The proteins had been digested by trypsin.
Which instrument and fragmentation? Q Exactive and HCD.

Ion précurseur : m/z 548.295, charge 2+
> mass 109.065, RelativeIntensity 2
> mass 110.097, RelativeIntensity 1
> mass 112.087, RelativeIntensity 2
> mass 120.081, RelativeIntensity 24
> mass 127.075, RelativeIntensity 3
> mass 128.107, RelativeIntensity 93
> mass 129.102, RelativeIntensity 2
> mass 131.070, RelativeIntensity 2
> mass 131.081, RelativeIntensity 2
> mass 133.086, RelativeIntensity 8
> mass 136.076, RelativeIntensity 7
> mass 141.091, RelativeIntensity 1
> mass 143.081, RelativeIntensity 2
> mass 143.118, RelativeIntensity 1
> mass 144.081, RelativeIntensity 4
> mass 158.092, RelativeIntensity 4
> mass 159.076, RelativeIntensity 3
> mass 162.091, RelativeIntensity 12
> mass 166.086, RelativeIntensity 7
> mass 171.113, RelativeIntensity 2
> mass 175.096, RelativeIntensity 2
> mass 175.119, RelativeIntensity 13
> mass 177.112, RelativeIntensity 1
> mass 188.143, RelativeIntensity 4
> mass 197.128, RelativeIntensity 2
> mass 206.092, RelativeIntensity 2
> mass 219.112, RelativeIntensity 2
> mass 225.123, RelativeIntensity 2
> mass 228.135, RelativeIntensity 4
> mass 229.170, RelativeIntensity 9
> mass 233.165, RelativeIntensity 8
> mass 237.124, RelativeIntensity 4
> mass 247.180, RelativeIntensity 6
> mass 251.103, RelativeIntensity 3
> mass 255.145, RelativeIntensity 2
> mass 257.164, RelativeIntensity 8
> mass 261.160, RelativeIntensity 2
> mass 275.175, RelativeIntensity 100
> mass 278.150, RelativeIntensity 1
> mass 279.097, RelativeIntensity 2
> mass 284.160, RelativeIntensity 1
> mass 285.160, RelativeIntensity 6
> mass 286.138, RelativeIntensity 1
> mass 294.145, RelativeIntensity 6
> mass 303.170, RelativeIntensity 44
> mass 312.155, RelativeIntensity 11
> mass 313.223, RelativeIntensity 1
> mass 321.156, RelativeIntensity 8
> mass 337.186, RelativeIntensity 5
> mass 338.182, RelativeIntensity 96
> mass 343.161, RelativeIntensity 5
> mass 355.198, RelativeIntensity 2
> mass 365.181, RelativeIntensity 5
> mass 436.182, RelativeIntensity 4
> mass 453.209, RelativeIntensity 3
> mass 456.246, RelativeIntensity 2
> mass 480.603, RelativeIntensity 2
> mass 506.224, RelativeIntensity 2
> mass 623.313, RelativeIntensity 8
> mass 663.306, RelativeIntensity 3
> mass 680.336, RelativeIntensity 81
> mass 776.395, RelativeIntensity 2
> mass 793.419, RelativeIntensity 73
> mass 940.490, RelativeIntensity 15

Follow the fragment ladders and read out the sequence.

Precursor: m/z 548.295; charge: 2+; neutral mass: 1094.575 Da.

y ions in order from the C-terminus, measured from water plus a proton (19.018):
y1 175.119: +156.101 = R
y2 338.182: +163.063 = Y
y3 453.209: +115.027 = D
y5 623.313: +170.104 = maybe A + V, or G + L/I; order not shown
y6 680.336: +57.023 = G
y7 793.419: +113.083 = L/I
y8 940.490: +147.071 = F
Final y -> MH+: 155.09 = L/I with the terminal +42.01

These steps get as far as (+42.01)-LFLG[170.104 Da]DYR, leaving the gaps open. I and L are not distinguished.

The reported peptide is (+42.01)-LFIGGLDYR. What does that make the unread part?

GL weighs 170.106, for the gap of 170.104.
The peptide's calculated mass is 1094.576 Da.

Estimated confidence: fairly high, 85%
Assignments:
m/z 175.12: y1
m/z 338.18: y2
m/z 453.21: y3
m/z 623.31: y5
m/z 680.34: y6
m/z 793.42: y7
m/z 940.49: y8
m/z 303.17: b2
m/z 158.09: y1-NH3
m/z 321.16: y2-NH3
m/z 436.18: y3-NH3
m/z 663.31: y6-NH3
m/z 776.40: y7-NH3
m/z 285.16: b2-H2O
m/z 128.11: a1
m/z 275.18: a2
m/z 143.12: internal IG-CO
m/z 171.11: internal IG
m/z 228.14: internal IGG
m/z 233.17: internal FI-CO
m/z 251.10: internal DY-CO
m/z 261.16: internal FI
m/z 279.10: internal DY
m/z 286.14: internal GLD
m/z 343.16: internal GGLD
m/z 112.09: R-NH3 immonium
m/z 120.08: F immonium
m/z 136.08: Y immonium